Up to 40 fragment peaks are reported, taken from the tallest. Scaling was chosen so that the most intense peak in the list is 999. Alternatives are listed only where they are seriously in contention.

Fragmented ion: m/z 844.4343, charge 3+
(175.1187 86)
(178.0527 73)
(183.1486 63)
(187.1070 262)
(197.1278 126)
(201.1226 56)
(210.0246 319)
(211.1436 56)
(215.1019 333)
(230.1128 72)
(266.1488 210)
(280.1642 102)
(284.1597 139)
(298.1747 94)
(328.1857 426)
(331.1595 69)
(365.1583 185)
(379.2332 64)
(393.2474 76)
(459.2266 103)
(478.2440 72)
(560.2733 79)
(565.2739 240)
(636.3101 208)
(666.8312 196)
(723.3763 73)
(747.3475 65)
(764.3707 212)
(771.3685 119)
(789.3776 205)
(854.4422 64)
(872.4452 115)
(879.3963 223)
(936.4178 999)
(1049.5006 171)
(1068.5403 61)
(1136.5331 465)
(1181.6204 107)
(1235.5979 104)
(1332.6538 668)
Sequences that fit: {"DVLMTQTPLSLPVSLGDQASISCR": "secure, 99%"}
Formula: C107H183N29O37S2
Mass error: +1.6 ppm
Explained intensity: 90%
Bonds covered: 18 of 23
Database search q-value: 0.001
Residues the ladder does not order: D1-V2, Q6-T7, P8-S10, S22-C23
Marked peaks:
ion	m/z
y1	175.12
y3	365.16
y4	478.24
y5	565.27
y6	636.31
y7	764.37
y8	879.40
y9	936.42
y10	1049.50
y11	1136.53
y12	1235.60
y13	1332.65
y13^2	666.83
y14^2	723.38
b2	215.10
b3	328.19
b4	459.23
b5	560.27
b7	789.38
y7-NH3	747.35
b7-H2O	771.37
b10-H2O	1068.54
b11-H2O	1181.62
a2	187.11
int PL-CO	183.15
int PV	197.13
int LS	201.12
int PL	211.14
int TQ	230.11
int PVS-H2O	266.15
int PLS-H2O	280.16
int PVS	284.16
int PLS	298.17
int TQT	331.16

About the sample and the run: Organisms in this study: Homo sapiens and Mus musculus. Cleavage enzyme: trypsin. Acquisition instrument: Q Exactive.